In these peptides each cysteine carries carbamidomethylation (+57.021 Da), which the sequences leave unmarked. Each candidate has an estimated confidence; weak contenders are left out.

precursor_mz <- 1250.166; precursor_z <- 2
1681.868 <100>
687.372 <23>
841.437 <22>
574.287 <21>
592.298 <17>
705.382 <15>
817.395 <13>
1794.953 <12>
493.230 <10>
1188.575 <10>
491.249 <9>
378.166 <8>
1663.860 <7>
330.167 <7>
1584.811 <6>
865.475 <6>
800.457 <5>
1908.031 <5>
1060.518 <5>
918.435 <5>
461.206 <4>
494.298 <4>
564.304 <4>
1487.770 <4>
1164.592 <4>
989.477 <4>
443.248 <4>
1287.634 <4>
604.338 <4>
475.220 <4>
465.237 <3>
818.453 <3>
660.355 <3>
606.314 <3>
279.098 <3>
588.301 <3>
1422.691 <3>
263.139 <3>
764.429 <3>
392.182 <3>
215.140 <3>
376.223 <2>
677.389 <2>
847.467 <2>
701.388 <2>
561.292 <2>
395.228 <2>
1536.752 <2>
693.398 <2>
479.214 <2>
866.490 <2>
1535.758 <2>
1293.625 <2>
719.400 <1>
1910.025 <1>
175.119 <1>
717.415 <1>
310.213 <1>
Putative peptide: TIDYVILPPSLVGAAATPSDEELK
Est. probability: 99%
Intensity explained: 85%
Cleavages seen: 14 of 23
Stretches of unproven order: T1-I2, S10-L11, G13-A14, P18-K24
Ions assigned: [(817.395, "y7"), (918.435, "y8"), (989.477, "y9"), (1060.518, "y10"), (1188.575, "y12"), (1287.634, "y13"), (1487.770, "y15"), (1584.811, "y16"), (1681.868, "y17"), (841.437, "y17^2"), (1794.953, "y18"), (1908.031, "y19"), (215.140, "b2"), (330.167, "b3"), (493.230, "b4"), (592.298, "b5"), (705.382, "b6"), (1663.860, "y17-H2O"), (475.220, "b4-H2O"), (574.287, "b5-H2O"), (687.372, "b6-H2O"), (800.457, "b7-H2O"), (465.237, "a4"), (564.304, "a5"), (677.389, "a6"), (263.139, "int. YV"), (279.098, "int. DY"), (376.223, "int. YVI"), (378.166, "int. DYV"), (392.182, "int. IDY"), (395.228, "int. LPPS"), (491.249, "int. IDYV"), (494.298, "int. PPSLV")]

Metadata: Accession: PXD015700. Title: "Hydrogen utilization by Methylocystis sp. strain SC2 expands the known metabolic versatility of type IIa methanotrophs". Species of origin: Methylocystis hydrogenophila. Sample conditions: strain: SC2; material: cells. Protein digestion was performed with trypsin. Acquisition was done on Q Exactive.